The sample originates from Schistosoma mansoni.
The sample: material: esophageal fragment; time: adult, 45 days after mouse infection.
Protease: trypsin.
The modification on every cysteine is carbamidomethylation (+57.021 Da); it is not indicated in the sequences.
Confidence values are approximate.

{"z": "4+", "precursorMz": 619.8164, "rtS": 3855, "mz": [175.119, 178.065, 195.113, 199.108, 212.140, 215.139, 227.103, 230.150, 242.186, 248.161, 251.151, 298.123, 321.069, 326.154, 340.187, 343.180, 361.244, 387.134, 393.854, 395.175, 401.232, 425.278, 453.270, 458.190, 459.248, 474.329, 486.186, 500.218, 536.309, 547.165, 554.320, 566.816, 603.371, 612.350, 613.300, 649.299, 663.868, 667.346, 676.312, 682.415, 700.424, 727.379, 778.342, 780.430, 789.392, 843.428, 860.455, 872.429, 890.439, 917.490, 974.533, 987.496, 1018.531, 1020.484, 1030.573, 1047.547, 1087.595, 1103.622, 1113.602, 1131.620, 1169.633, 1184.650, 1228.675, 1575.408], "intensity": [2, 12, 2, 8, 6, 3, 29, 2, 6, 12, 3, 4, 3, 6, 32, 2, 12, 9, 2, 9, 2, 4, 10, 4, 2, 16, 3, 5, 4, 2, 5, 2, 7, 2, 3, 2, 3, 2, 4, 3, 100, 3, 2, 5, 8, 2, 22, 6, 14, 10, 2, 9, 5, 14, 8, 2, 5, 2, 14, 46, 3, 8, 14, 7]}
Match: IKYDFLHITPPMCCPEILTK
Estimated probability: 99%
Calculated monoisotopic mass: 2475.2364 Da; Cleavages seen: 14 of 19; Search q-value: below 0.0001; Residues the ladder does not order: I1-K2, Y3-F5, P11-M12, T19-K20
Matched peaks: 195.11 is PP internal, 199.11 is TP internal, 215.14 is IT internal, 227.10 is PE internal, 230.15 is y2-H2O, 242.19 is b2, 248.16 is y2, 251.15 is LH internal, 321.07 is CC internal, 326.15 is PPM internal, 340.19 is PEI internal, 361.24 is y3, 387.13 is CPE internal, 453.27 is PEIL internal, 459.25 is b7++, 474.33 is y4, 486.19 is PPMC internal, 500.22 is CPEI internal, 547.17 is CCPE internal, 554.32 is PEILT internal, 603.37 is y5, 667.35 is b5, 682.42 is y6-H2O, 700.42 is y6, 780.43 is b6, 843.43 is y7-NH3, 860.46 is y7, 917.49 is b7, 1020.48 is y8, 1030.57 is b8, 1103.62 is a9, 1113.60 is b9-H2O, 1131.62 is b9, 1228.68 is b10